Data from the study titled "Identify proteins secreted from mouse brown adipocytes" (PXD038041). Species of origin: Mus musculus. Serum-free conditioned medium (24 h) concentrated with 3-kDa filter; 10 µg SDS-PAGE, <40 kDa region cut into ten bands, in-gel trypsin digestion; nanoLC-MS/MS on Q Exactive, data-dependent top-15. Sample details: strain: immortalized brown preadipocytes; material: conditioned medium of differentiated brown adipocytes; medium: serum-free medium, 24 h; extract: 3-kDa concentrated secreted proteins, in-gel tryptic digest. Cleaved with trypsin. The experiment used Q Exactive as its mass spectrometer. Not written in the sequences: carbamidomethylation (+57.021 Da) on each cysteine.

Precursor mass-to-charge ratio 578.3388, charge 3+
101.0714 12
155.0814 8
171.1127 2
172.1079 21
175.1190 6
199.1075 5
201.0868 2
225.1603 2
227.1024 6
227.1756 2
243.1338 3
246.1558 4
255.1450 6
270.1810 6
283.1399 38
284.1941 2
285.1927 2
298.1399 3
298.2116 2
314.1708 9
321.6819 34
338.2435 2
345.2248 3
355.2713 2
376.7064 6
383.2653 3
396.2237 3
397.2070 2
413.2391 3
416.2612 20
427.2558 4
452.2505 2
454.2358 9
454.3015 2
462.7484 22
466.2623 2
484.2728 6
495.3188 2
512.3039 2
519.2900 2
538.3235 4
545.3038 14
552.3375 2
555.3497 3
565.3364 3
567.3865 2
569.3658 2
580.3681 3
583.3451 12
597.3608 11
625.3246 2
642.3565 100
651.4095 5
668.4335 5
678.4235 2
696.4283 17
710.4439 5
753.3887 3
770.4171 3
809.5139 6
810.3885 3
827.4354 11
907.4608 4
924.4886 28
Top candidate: VGLLEALLPGQPEAVAR (confident, 99%)
Modified residues: none | Theoretical neutral mass: 1731.9883 Da | Precursor mass error: +3.6 ppm | Cleavages seen: 14 of 16 | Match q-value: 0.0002
Assignments:
101.0714 12 Imm-Q
155.0814 8 internal PG
171.1127 2 internal GL
172.1079 21 ?
175.1190 6 y(1)
199.1075 5 internal PE-CO
201.0868 2 internal EA
225.1603 2 ?
227.1024 6 internal PE
227.1756 2 internal LL
243.1338 3 internal LE
246.1558 4 y(2)
255.1450 6 ?
270.1810 6 b(3)
283.1399 38 internal PGQ
284.1941 2 internal GLL
285.1927 2 ?
298.1399 3 internal PEA
298.2116 2 internal ALL
314.1708 9 internal LEA
321.6819 34 y(6) 2+
338.2435 2 ?
345.2248 3 y(3)
355.2713 2 a(4)
376.7064 6 y(7)-H2O 2+
383.2653 3 b(4)
396.2237 3 internal LPGQ
397.2070 2 internal PEAV
413.2391 3 internal GLLE
416.2612 20 y(4)
427.2558 4 internal LLEA
452.2505 2 ?
454.2358 9 y(9)-NH3 2+
454.3015 2 ?
462.7484 22 y(9) 2+
466.2623 2 ?
484.2728 6 ?
495.3188 2 ?
512.3039 2 b(5)
519.2900 2 y(10) 2+
538.3235 4 ?
545.3038 14 y(5)
552.3375 2 ?
555.3497 3 a(6)
565.3364 3 b(6)-H2O
567.3865 2 ?
569.3658 2 ?
580.3681 3 ?
583.3451 12 b(6)
597.3608 11 ?
625.3246 2 y(6)-NH3
642.3565 100 y(6)
651.4095 5 ?
668.4335 5 a(7)
678.4235 2 b(7)-H2O
696.4283 17 b(7)
710.4439 5 ?
753.3887 3 y(7)-NH3
770.4171 3 y(7)
809.5139 6 b(8)
810.3885 3 ?
827.4354 11 y(8)
907.4608 4 y(9)-NH3
924.4886 28 y(9)